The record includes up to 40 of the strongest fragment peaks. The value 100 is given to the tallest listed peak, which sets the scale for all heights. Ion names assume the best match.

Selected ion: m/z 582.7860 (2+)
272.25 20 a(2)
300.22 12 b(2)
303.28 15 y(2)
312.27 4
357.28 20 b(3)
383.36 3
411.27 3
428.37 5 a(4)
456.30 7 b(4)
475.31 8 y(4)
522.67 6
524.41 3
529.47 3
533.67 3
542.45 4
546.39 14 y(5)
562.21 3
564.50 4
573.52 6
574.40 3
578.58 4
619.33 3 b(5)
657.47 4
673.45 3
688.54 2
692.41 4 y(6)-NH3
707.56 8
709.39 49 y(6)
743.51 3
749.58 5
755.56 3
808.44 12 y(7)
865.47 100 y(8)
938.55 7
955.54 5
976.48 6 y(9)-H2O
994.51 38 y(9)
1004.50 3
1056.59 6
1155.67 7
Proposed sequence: (cam)-LEGVYAGDQR (fair) / LE(cam)GVYAGDQR (speculative)
The site of the modification is ambiguous.

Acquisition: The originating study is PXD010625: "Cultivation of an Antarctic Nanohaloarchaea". Digestion was done with trypsin. What were the spectra measured on? Orbitrap Fusion Lumos. MS2 resolution: low (0.5 m/z tolerance).